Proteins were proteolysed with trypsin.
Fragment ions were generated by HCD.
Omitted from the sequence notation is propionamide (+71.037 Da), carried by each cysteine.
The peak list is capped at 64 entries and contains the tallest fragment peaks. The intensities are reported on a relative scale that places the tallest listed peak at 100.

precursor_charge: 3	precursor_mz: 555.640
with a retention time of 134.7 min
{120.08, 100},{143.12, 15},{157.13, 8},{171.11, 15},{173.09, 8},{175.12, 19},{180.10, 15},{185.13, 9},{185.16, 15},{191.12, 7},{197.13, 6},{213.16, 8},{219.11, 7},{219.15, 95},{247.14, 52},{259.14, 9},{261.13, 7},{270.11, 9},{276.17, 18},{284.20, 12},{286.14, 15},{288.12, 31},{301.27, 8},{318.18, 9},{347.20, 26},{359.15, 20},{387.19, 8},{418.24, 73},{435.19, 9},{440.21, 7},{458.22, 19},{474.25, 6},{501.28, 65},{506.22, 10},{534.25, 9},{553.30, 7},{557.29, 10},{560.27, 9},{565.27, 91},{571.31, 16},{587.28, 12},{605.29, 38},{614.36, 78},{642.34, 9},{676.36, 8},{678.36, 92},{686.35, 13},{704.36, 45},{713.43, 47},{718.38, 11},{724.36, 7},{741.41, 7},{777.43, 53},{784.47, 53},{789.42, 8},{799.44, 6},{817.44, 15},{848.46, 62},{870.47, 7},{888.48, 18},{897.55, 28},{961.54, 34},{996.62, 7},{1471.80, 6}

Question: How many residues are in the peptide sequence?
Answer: Residue count: 16.

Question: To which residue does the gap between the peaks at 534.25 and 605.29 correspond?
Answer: The interval measures 71.04 and matches alanine (A), residue mass 71.04.

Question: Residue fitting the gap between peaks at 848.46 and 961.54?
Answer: Observed difference: 113.08. Matching residue: leucine or isoleucine (L/I). Residue mass: 113.08.

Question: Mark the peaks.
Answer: imm F (120.08) | AV-CO internal (143.12) | LA-CO internal (157.13) | AV internal (171.11) | AT internal (173.09) | y1 (175.12) | LA internal (185.13) | VL-CO internal (185.16) | FA-CO internal (191.12) | VL internal (213.16) | FA internal (219.11) | a2 (219.15) | b2 (247.14) | y2-NH3 (259.14) | IM[Oxidation] internal (261.13) | ATD-H2O internal (270.11) | y2 (276.17) | AVL internal (284.20) | DAV internal (286.14) | ATD internal (288.12) | b3 (318.18) | y3 (347.20) | ATDA internal (359.15) | TDAV internal (387.19) | y4 (418.24) | y5-CH4SO (501.28) | b5 (534.25) | y5 (565.27) | b6-H2O (587.28) | b6 (605.29) | y6-CH4SO (614.36) | a7 (676.36) | y6 (678.36) | b7-H2O (686.35) | b7 (704.36) | y7-CH4SO (713.43) | y7 (777.43) | y8-CH4SO (784.47) | b8-H2O (799.44) | b8 (817.44) | y8 (848.46) | b9-H2O (870.47) | b9 (888.48) | y9-CH4SO (897.55) | y9 (961.54) | y10-CH4SO (996.62)

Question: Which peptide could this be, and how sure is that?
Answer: {"VFATDAVLAVIM[Oxidation]AATR": "99%"}